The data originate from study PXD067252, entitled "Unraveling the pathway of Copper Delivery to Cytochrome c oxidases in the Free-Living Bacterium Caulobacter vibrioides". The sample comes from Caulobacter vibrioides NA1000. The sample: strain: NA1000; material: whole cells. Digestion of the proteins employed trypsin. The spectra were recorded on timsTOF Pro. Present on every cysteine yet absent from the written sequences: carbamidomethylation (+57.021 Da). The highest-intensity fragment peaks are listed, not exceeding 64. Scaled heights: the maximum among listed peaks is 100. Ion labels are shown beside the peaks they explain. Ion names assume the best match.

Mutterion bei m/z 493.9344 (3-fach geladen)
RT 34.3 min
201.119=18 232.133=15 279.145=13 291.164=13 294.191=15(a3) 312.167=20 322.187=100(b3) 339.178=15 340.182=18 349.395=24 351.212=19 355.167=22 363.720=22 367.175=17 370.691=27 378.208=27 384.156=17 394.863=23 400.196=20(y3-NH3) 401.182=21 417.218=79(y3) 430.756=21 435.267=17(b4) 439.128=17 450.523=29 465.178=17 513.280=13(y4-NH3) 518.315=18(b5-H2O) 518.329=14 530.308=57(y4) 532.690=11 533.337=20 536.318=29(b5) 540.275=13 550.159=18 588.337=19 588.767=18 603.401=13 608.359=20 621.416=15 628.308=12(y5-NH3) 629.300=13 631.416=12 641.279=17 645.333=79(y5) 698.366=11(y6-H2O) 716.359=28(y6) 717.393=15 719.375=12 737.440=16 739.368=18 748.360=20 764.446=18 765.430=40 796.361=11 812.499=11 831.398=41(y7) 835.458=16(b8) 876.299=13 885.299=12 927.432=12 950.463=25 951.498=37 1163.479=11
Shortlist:
* AIHLTLDADIQNR (prob. 99%)
Modified residues: none
Calculated mass: 1478.7841 Da
Matched intensity: 38%
Bonds covered: 8 of 12
Species: Caulobacter vibrioides
Observed mass: 1478.781 Da
Residues whose order the peaks leave open: A1-H3, Q11-R13